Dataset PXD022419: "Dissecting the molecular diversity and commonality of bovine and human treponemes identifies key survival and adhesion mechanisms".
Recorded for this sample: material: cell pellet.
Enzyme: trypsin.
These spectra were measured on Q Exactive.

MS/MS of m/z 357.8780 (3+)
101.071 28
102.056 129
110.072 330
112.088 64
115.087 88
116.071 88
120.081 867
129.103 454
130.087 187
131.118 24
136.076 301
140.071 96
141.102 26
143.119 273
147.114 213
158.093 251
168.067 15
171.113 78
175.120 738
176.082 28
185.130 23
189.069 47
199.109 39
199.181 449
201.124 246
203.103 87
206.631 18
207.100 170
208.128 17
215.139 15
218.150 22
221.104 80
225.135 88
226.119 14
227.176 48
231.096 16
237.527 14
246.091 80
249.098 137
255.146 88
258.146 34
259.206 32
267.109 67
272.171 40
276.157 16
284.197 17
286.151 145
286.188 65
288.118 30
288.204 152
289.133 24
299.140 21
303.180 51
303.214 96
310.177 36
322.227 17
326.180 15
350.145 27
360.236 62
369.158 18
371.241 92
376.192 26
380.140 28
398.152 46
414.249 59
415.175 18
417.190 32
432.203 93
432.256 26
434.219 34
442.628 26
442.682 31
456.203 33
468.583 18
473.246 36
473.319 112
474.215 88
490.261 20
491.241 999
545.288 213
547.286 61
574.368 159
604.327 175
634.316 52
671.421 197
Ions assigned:
175.120  y1
303.214  y2
360.236  y3
473.319  y4
574.368  y5
671.421  y6
231.096  b2
288.118  b3
158.093  y1-NH3
286.188  y2-NH3
203.103  a2
102.056  immonium E
112.088  immonium R-NH3
Call: TEGIPTLGKR (prob. 0.99)
Modifications: none | Formula: C46H82N14O15 | Calculated monoisotopic mass: 1070.6084 Da | Matched intensity: 21% | Bond coverage: 8 of 9 | Precursor neutral mass: 1070.612 Da | Residues whose order the peaks leave open: T1-E2